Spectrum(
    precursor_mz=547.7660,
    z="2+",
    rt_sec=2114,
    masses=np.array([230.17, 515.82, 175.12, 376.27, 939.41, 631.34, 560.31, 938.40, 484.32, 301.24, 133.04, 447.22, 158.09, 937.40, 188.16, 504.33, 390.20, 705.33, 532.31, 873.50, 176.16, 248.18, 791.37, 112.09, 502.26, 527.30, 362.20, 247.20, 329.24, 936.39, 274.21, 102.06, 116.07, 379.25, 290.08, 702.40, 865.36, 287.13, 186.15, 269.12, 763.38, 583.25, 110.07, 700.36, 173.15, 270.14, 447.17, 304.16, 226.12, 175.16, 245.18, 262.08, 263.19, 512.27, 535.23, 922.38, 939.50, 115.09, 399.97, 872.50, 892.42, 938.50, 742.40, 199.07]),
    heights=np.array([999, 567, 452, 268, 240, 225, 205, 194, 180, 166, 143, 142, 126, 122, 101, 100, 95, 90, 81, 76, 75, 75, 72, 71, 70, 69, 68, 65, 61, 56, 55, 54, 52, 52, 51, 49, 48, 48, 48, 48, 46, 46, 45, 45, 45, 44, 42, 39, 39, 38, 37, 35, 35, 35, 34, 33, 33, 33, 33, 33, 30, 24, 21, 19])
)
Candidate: [TMT6plex]-C[Carbamidomethyl]GLAC[Carbamidomethyl]ER
Conf.: 99%
Also possible: -
Mods: a TMT 6/10/11-plex tag on the N-terminus, carbamidomethylation on C1 and carbamidomethylation on C5; Formula: C40[13C]4H76N13[15N]O14S2; Calculated mass: 1093.5211 Da; Explained intensity: 46%; Bond coverage: 6 of 6; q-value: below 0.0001; Source protein: p53 apoptosis effector related to PMP-22 (Perp, Q9JK95); Order taken from the database: none
What each peak is:
102.06 → Imm-E
112.09 → Imm-R-NH3
133.04 → Imm-C(cam)
158.09 → y1-NH3+
175.12 → y1+
230.17 → cleaved tag
287.13 → y2-NH3+
304.16 → y2+
362.20 → a1+
390.20 → b1+
447.17 → y3-NH3+
447.22 → b2+
532.31 → a3+
535.23 → y4+
560.31 → b3+
631.34 → b4+
705.33 → y6+
763.38 → a5+
791.37 → b5+

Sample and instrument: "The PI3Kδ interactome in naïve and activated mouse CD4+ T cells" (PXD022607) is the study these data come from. Taxon: Mus musculus. Sample details: material: CD4+ T cell blasts; extract: streptavidin affinity purification; mixed: p110δ-AviTag vs control pull-down, unstimulated vs TCR-stimulated. Proteins were proteolysed with trypsin. MS2 spectra: HCD, acquired on Q Exactive Plus.